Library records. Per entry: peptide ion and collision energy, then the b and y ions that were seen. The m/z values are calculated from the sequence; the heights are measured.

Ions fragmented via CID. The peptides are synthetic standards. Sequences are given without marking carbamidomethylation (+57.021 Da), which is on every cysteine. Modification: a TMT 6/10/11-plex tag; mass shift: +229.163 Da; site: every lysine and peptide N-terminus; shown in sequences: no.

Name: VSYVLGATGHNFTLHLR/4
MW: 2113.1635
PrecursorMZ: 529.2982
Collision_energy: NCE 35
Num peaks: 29
175.119 2 y1
288.203 11 y2
399.216 3 y10+++
416.271 2 b2
422.895 4 y11+++
425.262 13 y3
441.902 17 y12+++
450.756 1 y7++
479.597 39 y13+++
512.620 2 y14+++
519.286 5 y8++
538.346 3 y4
547.796 5 y9++
579.334 22 b3
598.320 16 y10++
609.663 1 b15+++
633.839 16 y11++
639.394 2 y5
647.358 1 b16+++
662.349 100 y12++
664.862 4 b11++
678.402 45 b4
718.891 35 y13++
738.396 1 b12++
768.426 1 y14++
791.486 5 b5
848.508 2 b6
849.957 1 y15++
900.505 2 y7

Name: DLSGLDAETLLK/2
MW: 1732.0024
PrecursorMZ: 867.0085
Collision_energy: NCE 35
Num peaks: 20
345.197 24 b1
376.276 29 y1
458.281 14 b2
489.360 20 y2
545.313 13 b3
602.444 28 y3
703.492 28 y4
715.419 17 b5
830.446 100 b6
832.534 13 y5
901.483 13 b7
903.571 79 y6
1018.598 24 y7
1030.525 23 b8
1131.682 16 y8
1188.704 16 y9
1244.657 11 b10
1275.736 18 y10
1357.741 17 b11
1388.820 12 y11

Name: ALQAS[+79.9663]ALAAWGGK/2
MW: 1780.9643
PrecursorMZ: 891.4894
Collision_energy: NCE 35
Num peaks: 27
301.207 7 b1
376.276 22 y1
414.291 9 b2
433.297 7 y2
490.319 20 y3
501.800 1 y8++
542.350 14 b3
585.299 2 y9++
613.387 13 b4
676.398 23 y4
684.847 3 y11++
741.389 4 y12++
747.435 29 y5
780.385 5 b5
818.472 31 y6
851.423 100 b6
931.556 9 y7
964.507 14 b7
1002.593 24 y8
1035.544 14 b8
1106.581 16 b9
1169.592 6 y9
1240.629 5 y10
1292.660 11 b10
1349.682 3 b11
1406.703 6 b12
1481.771 2 y12